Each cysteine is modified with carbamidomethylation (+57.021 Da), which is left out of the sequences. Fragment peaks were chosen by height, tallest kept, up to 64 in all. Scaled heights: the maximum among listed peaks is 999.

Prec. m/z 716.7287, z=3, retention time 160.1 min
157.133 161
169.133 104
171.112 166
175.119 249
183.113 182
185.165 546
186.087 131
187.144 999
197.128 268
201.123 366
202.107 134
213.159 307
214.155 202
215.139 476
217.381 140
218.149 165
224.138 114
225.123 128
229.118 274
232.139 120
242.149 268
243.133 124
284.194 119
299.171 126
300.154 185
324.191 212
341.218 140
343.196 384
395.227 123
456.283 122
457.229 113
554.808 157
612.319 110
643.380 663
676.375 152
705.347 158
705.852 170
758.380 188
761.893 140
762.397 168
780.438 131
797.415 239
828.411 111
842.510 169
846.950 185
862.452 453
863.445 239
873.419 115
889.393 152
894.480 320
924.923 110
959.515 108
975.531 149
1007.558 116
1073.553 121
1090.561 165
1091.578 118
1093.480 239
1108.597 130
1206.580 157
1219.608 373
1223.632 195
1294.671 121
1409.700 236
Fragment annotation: y2 = 218.149 | y6 = 643.380 | y7 = 780.438 | y8 = 894.480 | y9 = 1007.558 | y10 = 1108.597 | y10 2+ = 554.808 | y11 = 1223.632 | y11 2+ = 612.319 | y12 = 1294.671 | y13 = 1409.700 | y13 2+ = 705.347 | y14 2+ = 761.893 | y15 2+ = 797.415 | y16 2+ = 846.950 | b2 = 215.139 | b3 = 343.196 | b4 = 456.283 | y2-NH3 = 201.123 | y10-NH3 = 1091.578 | b2-H2O = 197.128 | a2 = 187.144 | internal VA = 171.112 | internal LQ-CO = 214.155 | internal LD = 229.118 | internal LQ = 242.149 | internal LVA = 284.194 | internal ALD = 300.154 | internal QLV = 341.218 | y13 2+ isotope = 705.852 | y14 2+ isotope = 762.397
Proposed sequence: TLQLVALDADTINHPSQLAK [near certain]
Calculated monoisotopic mass: 2147.1586 Da
Mass error: +2.6 ppm
Matched intensity: 55%
Cleavages seen: 14 of 19
From protein: Voltage-dependent L-type calcium channel subunit beta-1 (cacnb1, A0A8M2BBA6)
Order not fixed by the main ion series: T1-L2, P15-L18, A19-K20
Looks chimeric with: LVEDIFQQNIGR/2 at m/z 716.38, with y1 = 175.119 | b2 = 213.159 | y2 = 232.139 | b4 = 457.229 | y7 = 862.452 | y8 = 975.531 | y9 = 1090.561 | y10 = 1219.608

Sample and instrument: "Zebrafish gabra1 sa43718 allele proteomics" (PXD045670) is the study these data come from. Derived from Danio rerio. Conditions of this sample: material: whole brain homogenate. Digestion of the proteins employed trypsin. Acquisition was done on Q Exactive.